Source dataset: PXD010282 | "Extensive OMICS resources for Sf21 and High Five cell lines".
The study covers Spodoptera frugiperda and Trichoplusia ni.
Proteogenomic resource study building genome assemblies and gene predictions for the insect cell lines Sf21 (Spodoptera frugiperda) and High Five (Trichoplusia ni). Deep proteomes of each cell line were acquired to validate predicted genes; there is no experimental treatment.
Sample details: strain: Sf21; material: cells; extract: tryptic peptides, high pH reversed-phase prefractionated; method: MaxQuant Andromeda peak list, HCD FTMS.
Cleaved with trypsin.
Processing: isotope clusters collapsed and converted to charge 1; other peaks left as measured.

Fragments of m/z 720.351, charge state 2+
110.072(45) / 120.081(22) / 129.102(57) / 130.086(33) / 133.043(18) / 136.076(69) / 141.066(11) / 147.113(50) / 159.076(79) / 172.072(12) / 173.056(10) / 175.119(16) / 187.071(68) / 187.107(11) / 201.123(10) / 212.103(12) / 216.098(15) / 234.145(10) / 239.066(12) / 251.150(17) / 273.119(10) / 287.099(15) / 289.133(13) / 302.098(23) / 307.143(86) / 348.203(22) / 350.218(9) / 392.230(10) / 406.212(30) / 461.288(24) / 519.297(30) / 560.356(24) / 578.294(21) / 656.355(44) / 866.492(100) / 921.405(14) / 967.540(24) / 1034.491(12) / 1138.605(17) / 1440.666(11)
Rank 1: DADGNTPLHLVC(+57.02)K (99%)
Matched intensity: 81%
Cleavages seen: 9 of 12
Residues the ladder does not order: D1-A2, G4-N5, P7-L8
Peak annotations:
- y7, 866.49
- y2, 307.14
- a2, 159.08
- b2, 187.07
- y1-H2O, 129.10
- y1, 147.11
- Imm-H, 110.07
- y5, 656.36
- y1-NH3, 130.09
- y3, 406.21
- y4, 519.30
- PLHL internal, 461.29
- y8, 967.54
- PLHLV internal, 560.36
- b3, 302.10
- PLH internal, 348.20
- Imm-C(cam), 133.04
- LH internal, 251.15
- y10, 1138.61
- NT internal, 216.10
- DGN internal, 287.10
- b9, 921.41
- y2-H2O, 289.13
- b10, 1034.49
- GN internal, 172.07
- DG internal, 173.06
- GNT internal, 273.12
- HLV internal, 350.22